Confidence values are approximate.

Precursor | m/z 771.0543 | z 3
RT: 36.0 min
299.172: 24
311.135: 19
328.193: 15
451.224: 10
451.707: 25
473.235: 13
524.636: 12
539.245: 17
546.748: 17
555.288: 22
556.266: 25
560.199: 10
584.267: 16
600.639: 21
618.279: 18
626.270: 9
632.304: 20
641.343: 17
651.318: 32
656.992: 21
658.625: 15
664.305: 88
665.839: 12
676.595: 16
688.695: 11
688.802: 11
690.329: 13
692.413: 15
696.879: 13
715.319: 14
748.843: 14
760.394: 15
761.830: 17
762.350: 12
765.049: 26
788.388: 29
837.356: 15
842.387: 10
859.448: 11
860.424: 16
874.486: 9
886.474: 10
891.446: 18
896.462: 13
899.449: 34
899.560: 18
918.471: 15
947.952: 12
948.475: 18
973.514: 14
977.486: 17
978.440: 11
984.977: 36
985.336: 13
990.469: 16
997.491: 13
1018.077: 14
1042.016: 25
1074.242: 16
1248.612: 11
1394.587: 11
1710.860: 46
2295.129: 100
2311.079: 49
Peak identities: 555.29 [y10 2+] | 584.27 [b6-NH3] | 618.28 [y5] | 656.99 [y19 3+] | 696.88 [y13 2+] | 765.05 [parent-H2O 3+] | 788.39 [y7] | 842.39 [y8-NH3] | 899.45 [y17 2+] | 947.95 [y18-NH3 2+] | 984.98 [y19 2+] | 1710.86 [y16]
Assignment: QTIGNSC[Carbamidomethyl]GTIGLIHAVANNQDK
Conf.: strong
Competing matches: -
Elemental formula: C95H159N31O34S
Matched intensity: 22%
Cleavages seen: 7 of 21
Source protein: Ubiquitin carboxyl-terminal hydrolase isozyme L1 (UCHL1, P09936)
Position in protein: 84-105
Protein's organism: Homo sapiens
Precursor neutral mass: 2310.141 Da
Stretches of unproven order: Q1-I3, G4-N5, C7-T9, I10-L12, I13-A15, V16-A17, N18-K22

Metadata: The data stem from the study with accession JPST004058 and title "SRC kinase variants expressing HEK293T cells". The sample was sourced from Homo sapiens. The sample: strain: HEK293T; material: cell lysate; extract: TiO2 phosphopeptide enrichment. Proteins were proteolysed with trypsin.